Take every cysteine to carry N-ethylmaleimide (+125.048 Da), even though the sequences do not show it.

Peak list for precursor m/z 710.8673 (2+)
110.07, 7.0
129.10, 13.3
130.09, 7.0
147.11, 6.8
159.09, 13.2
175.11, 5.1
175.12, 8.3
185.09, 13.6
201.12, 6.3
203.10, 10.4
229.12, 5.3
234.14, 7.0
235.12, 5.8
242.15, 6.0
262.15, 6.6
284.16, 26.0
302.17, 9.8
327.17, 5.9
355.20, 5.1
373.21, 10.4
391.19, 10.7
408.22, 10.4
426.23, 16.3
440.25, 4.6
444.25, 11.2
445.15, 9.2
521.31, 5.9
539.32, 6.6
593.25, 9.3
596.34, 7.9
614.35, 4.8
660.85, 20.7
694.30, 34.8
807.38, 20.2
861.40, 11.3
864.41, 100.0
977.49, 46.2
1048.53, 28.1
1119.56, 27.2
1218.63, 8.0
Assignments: 175.11 = a2; 175.12 = y1; 185.09 = b2-H2O; 201.12 = int(TV); 203.10 = b2; 242.15 = int(VAA); 262.15 = y2; 284.16 = b3-H2O; 302.17 = b3; 355.20 = b4-H2O; 373.21 = b4; 391.19 = y3; 426.23 = b5-H2O; 444.25 = b5; 539.32 = b6-H2O; 593.25 = y5; 596.34 = b7-H2O; 614.35 = b7; 694.30 = y6; 807.38 = y7; 864.41 = y8; 977.49 = y9; 1048.53 = y10; 1119.56 = y11; 1218.63 = y12
Peptide call: TTVAALGITSDESR
Match confidence: 0.99
Formula: C58H101N17O24 | Calculated monoisotopic mass: 1419.7205 Da | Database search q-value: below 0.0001 | Measured neutral mass: 1419.720 Da | Residues whose order the peaks leave open: S10-D11

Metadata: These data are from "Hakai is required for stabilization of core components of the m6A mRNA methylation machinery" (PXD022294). The biological material was derived from Drosophila melanogaster. S2R+ cells depleted by dsRNA over 6 days, MG132 for 6 h before RIPA lysis; SILAC heavy/light lysates mixed 1:1, in-gel trypsin digestion, C18 StageTips; LC-MS/MS on Q Exactive Plus, MaxQuant quantification. Conditions of this sample: strain: S2R+; material: cells; genotype: control knockdown (lacZ dsRNA). Digest: trypsin. Instrument: Q Exactive Plus (fragmentation by HCD).